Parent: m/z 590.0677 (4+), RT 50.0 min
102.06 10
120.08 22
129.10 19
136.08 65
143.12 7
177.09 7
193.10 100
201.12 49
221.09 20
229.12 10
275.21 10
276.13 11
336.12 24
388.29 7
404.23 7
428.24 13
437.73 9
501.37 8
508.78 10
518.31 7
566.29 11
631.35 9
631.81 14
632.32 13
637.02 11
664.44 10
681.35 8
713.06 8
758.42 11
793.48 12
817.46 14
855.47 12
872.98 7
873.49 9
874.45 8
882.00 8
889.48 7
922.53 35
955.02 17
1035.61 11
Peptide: GYDIFQKINNEIEEYLLKK - almost certain
Modified residues: none; Molecular formula: C109H169N25O33; Matched intensity: 78%; Cleavages seen: 11 of 18; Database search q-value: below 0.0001; Source protein: Dihydroorotate dehydrogenase (pyrD, Q6M033); Protein's organism: Methanococcus maripaludis; Precursor neutral mass: 2356.242 Da; Residues whose order the peaks leave open: G1-Y2, F5-Q6, K7-E11
What each peak is:
  275.21 y2
  388.29 y3
  501.37 y4
  664.44 y5
  793.48 y6
  922.53 y7
  1035.61 y8
  518.31 y8 2+
  817.46 y13 2+
  955.02 y15 2+
  637.02 y15 3+
  713.06 y17 3+
  221.09 b2
  336.12 b3
  129.10 y1-H2O
  631.35 y10-NH3 2+
  872.98 y14-NH3 2+
  193.10 a2
  201.12 int(DI-CO)
  229.12 int(DI)
  276.13 int(FQ)
  102.06 immonium E
  120.08 immonium F
  136.08 immonium Y
  873.49 y14-NH3 2+ M+1

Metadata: Organisms in this study: Nitratidesulfovibrio vulgaris str. Hildenborough and Methanococcus maripaludis S2. Recorded for this sample: treatment: monoculture; material: whole cells; medium: CCMA medium, anaerobic, 37 °C; time: stationary phase. Protein digestion was performed with trypsin. Tandem mass spectra were obtained on Orbitrap Exploris 480 by means of HCD fragmentation.